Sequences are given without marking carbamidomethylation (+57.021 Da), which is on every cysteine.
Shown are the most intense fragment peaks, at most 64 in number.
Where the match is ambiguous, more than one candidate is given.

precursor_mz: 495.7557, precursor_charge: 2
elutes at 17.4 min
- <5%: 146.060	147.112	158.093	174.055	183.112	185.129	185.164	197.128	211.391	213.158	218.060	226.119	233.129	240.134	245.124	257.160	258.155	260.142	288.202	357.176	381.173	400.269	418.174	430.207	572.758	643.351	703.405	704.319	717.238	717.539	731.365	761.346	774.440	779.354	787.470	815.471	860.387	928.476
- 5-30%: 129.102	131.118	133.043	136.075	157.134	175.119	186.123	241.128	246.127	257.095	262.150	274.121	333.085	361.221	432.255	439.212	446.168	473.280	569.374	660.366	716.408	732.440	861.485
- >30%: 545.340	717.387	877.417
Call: ICGDIAVSR
How sure: secure
Mods: only the fixed ones | Precursor mass error: +0.4 ppm | Intensity explained: 65% | Backbone bonds with an ion: 8 of 8 | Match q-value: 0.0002 | Precursor neutral mass: 989.497 Da
Peak identities:
717.387: y7
877.417: y8
545.340: y5
432.255: y4
175.119: y1
274.121: b2
333.085: int(CGD)
439.212: y8^2+
660.366: y6
246.127: a2
361.221: y3
262.150: y2
157.134: int(IA-CO)
133.043: immonium C(cam)
446.168: b4
430.207: y8-H2O^2+
218.060: int(CG)
860.387: y8-NH3
245.124: y2-NH3
418.174: a4
357.176: int(GDIA)
158.093: y1-NH3
185.129: int(IA)
Probable co-eluting peptide: TRYPVVVR (2+, m/z 495.30): b2 258.155, y5 569.374, b6 716.408, y6 732.440, b7 815.471

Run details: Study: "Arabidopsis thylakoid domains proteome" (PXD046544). The sample was sourced from Arabidopsis thaliana. Sample details: strain: Col-0; genotype: wild type; material: thylakoid stroma lamellae fraction. The proteins underwent trypsin digestion. Instrument = Q Exactive; fragmentation = HCD.